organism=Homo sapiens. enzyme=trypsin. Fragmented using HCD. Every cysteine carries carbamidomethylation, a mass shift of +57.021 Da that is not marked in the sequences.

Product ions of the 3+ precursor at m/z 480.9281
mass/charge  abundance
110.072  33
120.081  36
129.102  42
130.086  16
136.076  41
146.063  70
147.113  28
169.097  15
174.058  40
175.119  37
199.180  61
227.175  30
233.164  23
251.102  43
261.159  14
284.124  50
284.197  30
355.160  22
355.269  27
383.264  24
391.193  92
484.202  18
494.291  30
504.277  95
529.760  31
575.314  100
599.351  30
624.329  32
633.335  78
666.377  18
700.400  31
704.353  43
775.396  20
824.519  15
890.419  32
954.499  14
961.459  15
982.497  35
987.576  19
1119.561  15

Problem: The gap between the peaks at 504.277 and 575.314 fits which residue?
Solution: A gap of 71.037 fits alanine (A), residue mass 71.037.

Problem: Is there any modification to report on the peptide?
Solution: None to report.

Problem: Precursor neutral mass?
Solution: 1439.762 Da, obtained as 3 × (m/z − 1.00728).

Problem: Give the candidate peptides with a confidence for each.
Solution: LIGVPADAEALSER - confident, 99%

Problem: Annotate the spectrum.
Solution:
m/z 169.097: internal PA
m/z 175.119: y1+
m/z 199.180: a2+
m/z 227.175: b2+
m/z 284.124: internal PAD
m/z 284.197: b3+
m/z 355.160: internal PADA
m/z 355.269: a4+
m/z 383.264: b4+
m/z 391.193: y3+
m/z 484.202: internal PADAE
m/z 504.277: y4+
m/z 529.760: y10++
m/z 575.314: y5+
m/z 666.377: b7+
m/z 704.353: y6+
m/z 775.396: y7+
m/z 890.419: y8+
m/z 961.459: y9+

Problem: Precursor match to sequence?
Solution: The deviation from the calculated m/z of 480.9279 is +0.3 ppm.

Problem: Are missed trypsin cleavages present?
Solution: Count: 0.